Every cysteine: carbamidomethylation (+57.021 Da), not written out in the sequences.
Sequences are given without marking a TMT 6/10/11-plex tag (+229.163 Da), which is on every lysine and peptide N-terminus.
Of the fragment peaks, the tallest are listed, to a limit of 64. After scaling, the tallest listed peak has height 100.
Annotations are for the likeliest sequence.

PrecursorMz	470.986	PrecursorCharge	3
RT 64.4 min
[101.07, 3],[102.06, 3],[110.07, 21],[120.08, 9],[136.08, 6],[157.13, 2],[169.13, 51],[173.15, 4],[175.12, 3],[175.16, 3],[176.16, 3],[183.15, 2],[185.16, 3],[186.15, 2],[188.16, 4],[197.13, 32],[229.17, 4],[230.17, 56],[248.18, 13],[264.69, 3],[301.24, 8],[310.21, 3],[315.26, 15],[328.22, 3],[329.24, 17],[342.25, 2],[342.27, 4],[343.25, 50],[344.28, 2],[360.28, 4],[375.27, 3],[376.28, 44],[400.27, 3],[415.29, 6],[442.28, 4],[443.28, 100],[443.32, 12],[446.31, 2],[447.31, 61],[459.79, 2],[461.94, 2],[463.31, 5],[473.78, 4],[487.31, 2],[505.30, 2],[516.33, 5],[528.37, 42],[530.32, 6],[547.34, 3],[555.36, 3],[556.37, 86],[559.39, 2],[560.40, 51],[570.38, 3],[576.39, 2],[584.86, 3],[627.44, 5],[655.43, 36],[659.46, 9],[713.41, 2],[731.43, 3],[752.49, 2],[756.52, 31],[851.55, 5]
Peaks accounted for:
y1 +K	376.28
y2 +A	447.31
y3 +I	560.40
y4 +V	659.46
y5 +P	756.52
b1 +V	329.24
b2 +N	443.28
b3 +I	556.37
b4 +V	655.43
b5 +P	752.49
b6 +V	851.55
a1	301.24
a2	415.29
a3	528.37
a4	627.44
internal VP-CO	169.13
internal VP	197.13
internal IVP	310.21
intact tag	230.17
Peptide call: VNIVPVIAK - more likely than not or VNIVPVLAK - less likely
Leucine and isoleucine cannot be told apart here.
Neutral mass: 1409.936 Da

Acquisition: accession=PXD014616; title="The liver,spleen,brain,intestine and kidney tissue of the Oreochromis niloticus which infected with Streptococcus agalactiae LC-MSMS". The sample is from Oreochromis niloticus niloticus. Sample conditions: fraction: 10. Proteins were cut into peptides with trypsin. Spectra from Q Exactive, fragmentation method HCD.